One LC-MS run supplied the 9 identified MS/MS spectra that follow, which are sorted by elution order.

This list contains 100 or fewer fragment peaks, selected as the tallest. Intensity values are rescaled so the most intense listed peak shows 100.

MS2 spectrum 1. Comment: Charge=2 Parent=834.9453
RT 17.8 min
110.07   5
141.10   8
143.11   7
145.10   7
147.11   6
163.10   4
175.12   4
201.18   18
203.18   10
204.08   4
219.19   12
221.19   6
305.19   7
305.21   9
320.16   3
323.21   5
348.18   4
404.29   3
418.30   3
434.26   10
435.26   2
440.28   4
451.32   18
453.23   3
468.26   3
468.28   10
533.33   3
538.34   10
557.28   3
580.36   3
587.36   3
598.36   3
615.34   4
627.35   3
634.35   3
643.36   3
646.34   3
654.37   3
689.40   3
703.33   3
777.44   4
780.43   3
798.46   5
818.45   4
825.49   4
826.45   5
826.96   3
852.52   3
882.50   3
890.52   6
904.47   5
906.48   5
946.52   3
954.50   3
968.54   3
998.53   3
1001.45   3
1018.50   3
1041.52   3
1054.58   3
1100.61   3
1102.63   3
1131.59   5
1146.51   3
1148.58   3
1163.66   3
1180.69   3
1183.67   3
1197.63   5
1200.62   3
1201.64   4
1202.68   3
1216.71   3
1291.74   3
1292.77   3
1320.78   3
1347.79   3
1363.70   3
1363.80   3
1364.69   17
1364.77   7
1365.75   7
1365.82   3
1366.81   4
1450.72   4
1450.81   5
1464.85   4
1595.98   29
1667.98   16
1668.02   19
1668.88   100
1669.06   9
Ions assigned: 451.32: y1; 538.34: y2; 468.28: b1; 305.21: whole tag; 826.45: p-17^2; 440.28: a1; 1201.64: y8; 615.34: b2; 1054.58: y7; 852.52: y5; 587.36: a2; 1001.45: b6-17
Top hit: (itraq8)-YFSDSNLSK(itraq8) (90%)
Monoisotopic mass: 1667.8980 Da | Error: -13.2 ppm

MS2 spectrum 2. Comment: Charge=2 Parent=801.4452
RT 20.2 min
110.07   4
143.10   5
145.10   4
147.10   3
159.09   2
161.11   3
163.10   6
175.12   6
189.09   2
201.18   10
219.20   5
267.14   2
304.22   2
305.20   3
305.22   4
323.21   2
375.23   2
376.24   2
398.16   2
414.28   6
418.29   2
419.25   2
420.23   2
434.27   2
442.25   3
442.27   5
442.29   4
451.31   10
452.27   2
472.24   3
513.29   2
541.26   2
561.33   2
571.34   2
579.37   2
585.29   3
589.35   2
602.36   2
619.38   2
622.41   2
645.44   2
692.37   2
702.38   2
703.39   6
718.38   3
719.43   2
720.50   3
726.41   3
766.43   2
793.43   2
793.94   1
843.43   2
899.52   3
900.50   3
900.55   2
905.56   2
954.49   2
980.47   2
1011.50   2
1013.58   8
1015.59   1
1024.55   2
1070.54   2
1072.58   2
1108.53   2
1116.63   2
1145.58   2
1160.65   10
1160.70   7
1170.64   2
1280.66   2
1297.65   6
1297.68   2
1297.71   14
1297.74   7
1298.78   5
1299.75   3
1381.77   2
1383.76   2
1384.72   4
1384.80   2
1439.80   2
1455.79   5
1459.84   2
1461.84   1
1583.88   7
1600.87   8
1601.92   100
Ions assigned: 1601.92: p; 1160.65: y10; 1013.58: y9; 703.39: b3; 414.28: a1; 175.12: y1; 442.27: b1; 110.07: H immonium; 442.25: b5-18^2; 472.24: y4-17; 899.52: y8; 571.34: b2-18; 602.36: y5; 589.35: b2
Top hit: (itraq8)-HFNPTVLNLSR (95%)
Monoisotopic mass: 1600.8992 Da | Error: -14.6 ppm

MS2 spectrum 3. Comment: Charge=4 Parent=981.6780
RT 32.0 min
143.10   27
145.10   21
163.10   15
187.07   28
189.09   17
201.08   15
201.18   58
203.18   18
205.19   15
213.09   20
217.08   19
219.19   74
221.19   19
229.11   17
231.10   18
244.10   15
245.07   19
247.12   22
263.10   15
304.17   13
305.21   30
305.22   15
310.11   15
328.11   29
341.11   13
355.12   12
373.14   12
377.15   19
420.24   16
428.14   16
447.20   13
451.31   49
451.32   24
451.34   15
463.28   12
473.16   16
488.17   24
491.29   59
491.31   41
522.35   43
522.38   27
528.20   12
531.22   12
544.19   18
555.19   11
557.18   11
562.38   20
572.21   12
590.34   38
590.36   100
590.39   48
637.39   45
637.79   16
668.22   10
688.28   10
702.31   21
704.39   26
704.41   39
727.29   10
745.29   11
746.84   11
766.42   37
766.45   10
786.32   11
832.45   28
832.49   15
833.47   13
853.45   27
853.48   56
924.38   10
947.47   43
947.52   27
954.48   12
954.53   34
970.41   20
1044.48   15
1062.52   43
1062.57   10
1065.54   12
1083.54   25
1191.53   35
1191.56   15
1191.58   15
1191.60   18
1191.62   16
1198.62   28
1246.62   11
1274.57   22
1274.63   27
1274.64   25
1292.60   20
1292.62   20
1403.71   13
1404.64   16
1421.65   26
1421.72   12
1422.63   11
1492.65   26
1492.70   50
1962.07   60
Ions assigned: 590.36: b2; 491.29: b1; 1492.70: b10; 637.39: y3; 947.47: b5; 1062.52: b6; 522.35: y2; 704.41: b3; 766.42: y4; 832.45: b4; 853.45: y5; 1421.65: b9; 1083.54: y7; 451.32: y1; 1274.57: b8-18; 1292.60: b8; 1404.64: b9-17; 473.16: NQDD internal; 1191.56: b7; 1065.54: y7-18; 1422.63: y25-18^2
Top hit: (itraq8)-WVNQDDETEAVIDGSEGEGEGGFDETSEDAK(itraq8) (99%)
Monoisotopic mass: 3922.7602 Da | Error: -19.7 ppm

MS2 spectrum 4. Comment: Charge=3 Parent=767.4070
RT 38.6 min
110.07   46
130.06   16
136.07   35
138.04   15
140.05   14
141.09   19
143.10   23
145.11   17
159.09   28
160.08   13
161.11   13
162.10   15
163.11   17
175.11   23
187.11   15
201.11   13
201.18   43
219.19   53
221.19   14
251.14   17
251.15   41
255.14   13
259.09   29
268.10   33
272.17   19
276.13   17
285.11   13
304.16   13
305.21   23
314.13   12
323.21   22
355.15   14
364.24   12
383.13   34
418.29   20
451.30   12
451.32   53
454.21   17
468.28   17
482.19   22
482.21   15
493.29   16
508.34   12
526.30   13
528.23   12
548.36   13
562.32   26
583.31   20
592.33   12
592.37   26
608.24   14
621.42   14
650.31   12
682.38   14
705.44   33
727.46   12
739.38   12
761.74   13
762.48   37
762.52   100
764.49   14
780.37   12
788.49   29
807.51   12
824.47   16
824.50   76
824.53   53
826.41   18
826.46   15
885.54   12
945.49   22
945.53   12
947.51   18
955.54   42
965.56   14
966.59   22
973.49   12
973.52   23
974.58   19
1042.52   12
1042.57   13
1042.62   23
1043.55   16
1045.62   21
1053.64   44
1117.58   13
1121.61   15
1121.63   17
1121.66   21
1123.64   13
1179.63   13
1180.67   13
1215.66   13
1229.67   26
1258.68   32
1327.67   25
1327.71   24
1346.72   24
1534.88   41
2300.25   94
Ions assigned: 2300.25: p; 824.50: y8; 110.07: H immonium; 955.54: y9; 705.44: b4; 1258.68: b8; 788.49: b5-18; 592.37: b3; 1327.71: b9-18; 305.21: whole tag; 272.17: y2; 493.29: b2; 1121.61: b7; 1042.57: y10; 255.14: y2-17; 761.74: p-17^3; 1179.63: y11; 739.38: y13-17^2
Top hit: (itraq8)-TSVLTWEHSMPGAITIPR (90%)
Monoisotopic mass: 2299.2301 Da | Error: -13.5 ppm

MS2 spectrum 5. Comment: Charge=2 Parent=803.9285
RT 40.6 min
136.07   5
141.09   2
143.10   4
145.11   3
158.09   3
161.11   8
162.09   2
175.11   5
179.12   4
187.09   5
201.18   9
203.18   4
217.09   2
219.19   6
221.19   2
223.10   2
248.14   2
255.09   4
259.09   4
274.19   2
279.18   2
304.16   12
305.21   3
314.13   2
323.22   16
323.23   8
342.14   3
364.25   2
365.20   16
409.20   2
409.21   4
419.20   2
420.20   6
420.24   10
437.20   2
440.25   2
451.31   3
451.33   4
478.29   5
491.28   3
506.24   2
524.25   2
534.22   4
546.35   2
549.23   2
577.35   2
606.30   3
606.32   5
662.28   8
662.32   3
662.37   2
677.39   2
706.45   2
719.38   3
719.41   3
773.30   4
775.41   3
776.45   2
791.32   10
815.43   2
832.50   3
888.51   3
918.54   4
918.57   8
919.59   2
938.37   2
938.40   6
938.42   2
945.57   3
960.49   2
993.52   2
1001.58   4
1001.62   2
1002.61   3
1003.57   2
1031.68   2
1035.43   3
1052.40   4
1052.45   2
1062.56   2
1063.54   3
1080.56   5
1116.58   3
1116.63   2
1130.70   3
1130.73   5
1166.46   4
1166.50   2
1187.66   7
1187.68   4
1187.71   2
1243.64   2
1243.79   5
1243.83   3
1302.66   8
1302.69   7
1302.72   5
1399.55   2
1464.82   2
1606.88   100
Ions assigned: 1606.88: p; 420.24: b1; 1187.66: y11; 420.20: y4; 1001.58: y9; 1187.68: b8; 662.32: y6; 305.21: whole tag; 719.38: b4; 606.30: b3; 491.28: b2; 775.41: y7; 945.57: b6; 888.51: y8
Top hit: (itraq8)-DADLIILEGMGR (90%)
Monoisotopic mass: 1605.8703 Da | Error: -17.3 ppm

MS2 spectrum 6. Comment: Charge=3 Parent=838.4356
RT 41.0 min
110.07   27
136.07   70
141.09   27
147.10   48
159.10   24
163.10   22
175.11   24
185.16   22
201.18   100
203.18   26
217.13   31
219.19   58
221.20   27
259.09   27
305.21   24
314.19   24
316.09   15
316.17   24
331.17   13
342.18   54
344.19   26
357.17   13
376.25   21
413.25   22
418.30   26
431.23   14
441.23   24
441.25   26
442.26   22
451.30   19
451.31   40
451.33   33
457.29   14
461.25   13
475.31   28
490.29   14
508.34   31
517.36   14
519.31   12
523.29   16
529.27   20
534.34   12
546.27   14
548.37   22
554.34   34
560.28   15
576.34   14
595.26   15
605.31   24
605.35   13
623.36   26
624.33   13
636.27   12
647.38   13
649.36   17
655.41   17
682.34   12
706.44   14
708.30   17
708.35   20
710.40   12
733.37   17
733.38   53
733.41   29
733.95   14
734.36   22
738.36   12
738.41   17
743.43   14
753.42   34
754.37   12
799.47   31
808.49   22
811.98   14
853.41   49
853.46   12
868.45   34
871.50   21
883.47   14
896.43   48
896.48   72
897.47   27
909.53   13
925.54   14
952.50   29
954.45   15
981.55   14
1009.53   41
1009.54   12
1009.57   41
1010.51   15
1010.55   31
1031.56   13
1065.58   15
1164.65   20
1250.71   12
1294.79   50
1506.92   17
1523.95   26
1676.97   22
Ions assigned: 733.38: b4; 896.43: b5; 1009.53: b6; 451.31: y1; 508.34: y2; 605.31: b3; 376.25: b1; 490.29: b2; 605.35: y3-17
Top hit: (itraq8)-ANDQYLPPFVIVDDNGK(itraq8) (90%)
Monoisotopic mass: 2512.3423 Da | Error: -22.8 ppm

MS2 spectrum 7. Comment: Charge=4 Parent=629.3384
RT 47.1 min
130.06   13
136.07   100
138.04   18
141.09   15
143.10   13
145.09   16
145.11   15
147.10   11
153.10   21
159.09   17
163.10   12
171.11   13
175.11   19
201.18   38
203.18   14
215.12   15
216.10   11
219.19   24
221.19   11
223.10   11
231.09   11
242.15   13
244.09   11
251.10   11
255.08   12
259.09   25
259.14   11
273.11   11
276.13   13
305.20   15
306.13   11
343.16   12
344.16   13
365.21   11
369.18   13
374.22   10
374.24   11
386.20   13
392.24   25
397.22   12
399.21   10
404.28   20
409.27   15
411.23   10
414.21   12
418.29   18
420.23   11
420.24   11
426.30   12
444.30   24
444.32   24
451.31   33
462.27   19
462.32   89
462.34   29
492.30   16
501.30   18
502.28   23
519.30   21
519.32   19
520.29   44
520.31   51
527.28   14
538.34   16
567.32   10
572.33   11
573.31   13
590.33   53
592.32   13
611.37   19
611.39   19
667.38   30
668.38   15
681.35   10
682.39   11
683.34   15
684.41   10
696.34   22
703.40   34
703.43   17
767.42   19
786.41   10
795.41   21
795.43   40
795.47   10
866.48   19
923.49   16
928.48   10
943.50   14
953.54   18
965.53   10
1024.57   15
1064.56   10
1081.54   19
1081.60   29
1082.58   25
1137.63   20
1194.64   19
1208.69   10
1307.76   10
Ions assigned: 590.33: y5; 520.31: b2; 795.43: b4; 703.40: y6; 667.38: b3; 392.24: b1; 502.28: b2-18; 795.41: y16-17^2; 462.27: y4; 866.48: y7; 1194.64: y11; 492.30: a2; 242.15: GAL internal; 259.14: y2-17; 965.53: b6; 1064.56: y10-17
Top hit: (itraq8)-SQFQLGNGALLGASYIQSVTR (99%)
Monoisotopic mass: 2513.3545 Da | Error: -11.9 ppm

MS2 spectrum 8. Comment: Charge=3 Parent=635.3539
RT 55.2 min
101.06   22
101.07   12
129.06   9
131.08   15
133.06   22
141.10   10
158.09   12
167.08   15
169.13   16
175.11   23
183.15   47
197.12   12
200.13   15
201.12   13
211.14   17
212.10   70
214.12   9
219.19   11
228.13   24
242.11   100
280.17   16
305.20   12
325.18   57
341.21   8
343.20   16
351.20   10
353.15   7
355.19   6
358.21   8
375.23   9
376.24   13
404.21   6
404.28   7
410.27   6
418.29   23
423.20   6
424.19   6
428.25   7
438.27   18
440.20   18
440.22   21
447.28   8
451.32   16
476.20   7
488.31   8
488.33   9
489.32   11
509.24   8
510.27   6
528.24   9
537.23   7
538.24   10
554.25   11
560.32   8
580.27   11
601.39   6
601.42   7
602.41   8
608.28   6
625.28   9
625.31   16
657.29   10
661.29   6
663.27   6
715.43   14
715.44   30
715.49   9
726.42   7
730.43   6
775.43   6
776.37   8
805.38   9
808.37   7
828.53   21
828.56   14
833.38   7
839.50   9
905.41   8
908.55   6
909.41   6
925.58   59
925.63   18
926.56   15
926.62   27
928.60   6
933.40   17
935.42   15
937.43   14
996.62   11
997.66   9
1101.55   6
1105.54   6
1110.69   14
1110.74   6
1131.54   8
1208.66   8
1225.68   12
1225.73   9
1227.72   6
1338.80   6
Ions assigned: 242.11: b2; 925.58: y8; 325.18: IPN internal; 715.44: y6; 828.53: y7; 101.07: Q immonium; 158.09: y1-17; 1225.68: y11; 996.62: y9; 554.25: PNLDN internal; 214.12: a2; 375.23: y3; 1208.66: y11-17; 488.31: y4; 358.21: y3-17; 601.39: y5; 908.55: y8-17; 355.19: b3; 775.43: y14^2
Top hit: (ac)-AQIPNLDNAPINLISIR (99%)
Monoisotopic mass: 1903.0527 Da | Error: -6.7 ppm

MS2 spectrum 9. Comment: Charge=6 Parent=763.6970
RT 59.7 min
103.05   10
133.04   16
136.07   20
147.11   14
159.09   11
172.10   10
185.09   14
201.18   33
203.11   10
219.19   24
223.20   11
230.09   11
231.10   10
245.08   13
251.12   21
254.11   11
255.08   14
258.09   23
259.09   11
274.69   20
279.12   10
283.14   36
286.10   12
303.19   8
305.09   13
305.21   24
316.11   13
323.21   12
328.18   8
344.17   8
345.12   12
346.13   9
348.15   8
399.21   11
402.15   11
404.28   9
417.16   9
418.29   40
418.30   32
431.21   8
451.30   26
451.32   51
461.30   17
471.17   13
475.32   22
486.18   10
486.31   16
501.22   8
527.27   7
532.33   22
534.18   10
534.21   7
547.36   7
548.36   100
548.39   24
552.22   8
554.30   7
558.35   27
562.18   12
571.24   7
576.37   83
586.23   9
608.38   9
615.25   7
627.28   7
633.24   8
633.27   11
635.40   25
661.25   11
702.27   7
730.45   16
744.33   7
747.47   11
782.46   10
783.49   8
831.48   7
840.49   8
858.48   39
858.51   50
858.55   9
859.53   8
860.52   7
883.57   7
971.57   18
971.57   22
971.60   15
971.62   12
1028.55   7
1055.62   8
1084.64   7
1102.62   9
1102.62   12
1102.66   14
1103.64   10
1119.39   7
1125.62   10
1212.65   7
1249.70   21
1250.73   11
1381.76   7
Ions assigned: 548.36: y2; 576.37: b3; 451.32: y1; 858.51: b6; 418.29: b1; 283.14: PGQ internal; 558.35: b3-18; 635.40: y3; 305.21: whole tag; 475.32: b2; 971.57: b7; 1249.70: b9; 274.69: y2^2; 730.45: b5; 305.09: C(cam)SG internal; 1102.62: b8; 345.12: PC(cam)S internal; 562.18: PC(cam)SGC(cam) internal; 782.46: y4; 1125.62: y8-17; 417.16: TDEA internal; 840.49: b6-18; 1055.62: y7
Top hit: (itraq8)-IGTPGQLMFMVLDTSTDEAFVPC(cam)SGC(cam)VGC(cam)SATTFSPK(itraq8) (90%)
Monoisotopic mass: 4576.1918 Da | Error: -11.7 ppm

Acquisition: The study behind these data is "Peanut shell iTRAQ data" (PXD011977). The sample was taken from Arachis hypogaea. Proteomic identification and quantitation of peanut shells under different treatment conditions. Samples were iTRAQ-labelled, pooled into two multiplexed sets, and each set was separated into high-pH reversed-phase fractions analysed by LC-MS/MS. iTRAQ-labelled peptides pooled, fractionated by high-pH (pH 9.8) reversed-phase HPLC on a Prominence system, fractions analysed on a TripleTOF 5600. Conditions of this sample: run type: fraction series; material: shell; extract: high-pH reversed-phase peptide fraction; itraq channels: mixed treatment conditions. Digested with trypsin. The measurements were made on TripleTOF 5600.